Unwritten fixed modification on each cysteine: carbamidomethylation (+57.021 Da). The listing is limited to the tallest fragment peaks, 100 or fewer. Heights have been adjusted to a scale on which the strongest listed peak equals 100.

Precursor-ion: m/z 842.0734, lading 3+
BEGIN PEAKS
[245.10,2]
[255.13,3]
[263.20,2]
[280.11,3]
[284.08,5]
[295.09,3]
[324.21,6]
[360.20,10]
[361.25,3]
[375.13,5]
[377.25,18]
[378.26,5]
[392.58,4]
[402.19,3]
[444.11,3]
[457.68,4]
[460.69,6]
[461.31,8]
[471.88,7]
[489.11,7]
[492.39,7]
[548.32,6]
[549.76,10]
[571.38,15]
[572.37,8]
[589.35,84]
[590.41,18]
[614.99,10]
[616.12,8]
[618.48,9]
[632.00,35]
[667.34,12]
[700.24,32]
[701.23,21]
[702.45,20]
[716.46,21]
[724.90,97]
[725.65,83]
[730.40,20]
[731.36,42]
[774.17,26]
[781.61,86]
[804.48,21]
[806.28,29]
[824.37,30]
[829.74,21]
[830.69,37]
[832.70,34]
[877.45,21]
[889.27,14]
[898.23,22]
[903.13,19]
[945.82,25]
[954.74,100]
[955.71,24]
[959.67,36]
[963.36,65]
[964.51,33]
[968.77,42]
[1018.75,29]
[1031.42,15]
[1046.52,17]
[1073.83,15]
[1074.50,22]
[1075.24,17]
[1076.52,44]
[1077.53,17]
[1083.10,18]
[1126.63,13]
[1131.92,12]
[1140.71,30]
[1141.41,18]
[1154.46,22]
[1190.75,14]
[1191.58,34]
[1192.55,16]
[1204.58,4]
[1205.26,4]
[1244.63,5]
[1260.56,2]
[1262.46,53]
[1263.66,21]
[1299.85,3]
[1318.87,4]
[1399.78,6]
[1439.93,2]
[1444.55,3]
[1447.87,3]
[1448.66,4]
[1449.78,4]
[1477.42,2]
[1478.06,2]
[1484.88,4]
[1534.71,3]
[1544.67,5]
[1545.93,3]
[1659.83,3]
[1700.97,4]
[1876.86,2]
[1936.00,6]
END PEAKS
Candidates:
1) (+26)-AFDEKLFTFHADICTLPDTEK	more likely than not, 80%
2) other	less likely, 20%
Peak annotations:
  377.25 y3
  492.39 y4
  589.35 y5
  295.09 y5++
  402.19 y7++
  963.36 y8
  1076.52 y9
  1191.58 y10
  1399.78 y12
  700.24 y12++
  774.17 y13++
  824.37 y14++
  898.23 y15++
  954.74 y16++
  1018.75 y17++
  1083.10 y18++
  1140.71 y19++
  245.10 b2
  360.20 b3
  489.11 b4
  730.40 b6
  877.45 b7
  667.34 b11++
  1448.66 b12
  724.90 b12++
  781.61 b13++
  1936.00 b16
  968.77 b16++
  571.38 y5-H2O
  1544.67 b13-NH3
  903.13 b15-H2O++
  959.67 b16-H2O++
  632.00 y11++ or b10++
  1262.46 y11 or b10
  361.25 b3 isotope
  378.26 y3 isotope
  590.41 y5 isotope
  964.51 y8 isotope
  1077.53 y9 isotope
  1192.55 y10 isotope
  1449.78 b12 isotope

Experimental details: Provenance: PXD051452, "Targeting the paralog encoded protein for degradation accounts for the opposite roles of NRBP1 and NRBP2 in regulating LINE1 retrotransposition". In terms of species, the sample is from Homo sapiens. Sample conditions: strain: MCF-7; material: cells; extract: immunoprecipitate, in-gel trypsin digest. The enzyme used for digestion was trypsin. The fragment scans are low resolution (about ±0.5 m/z).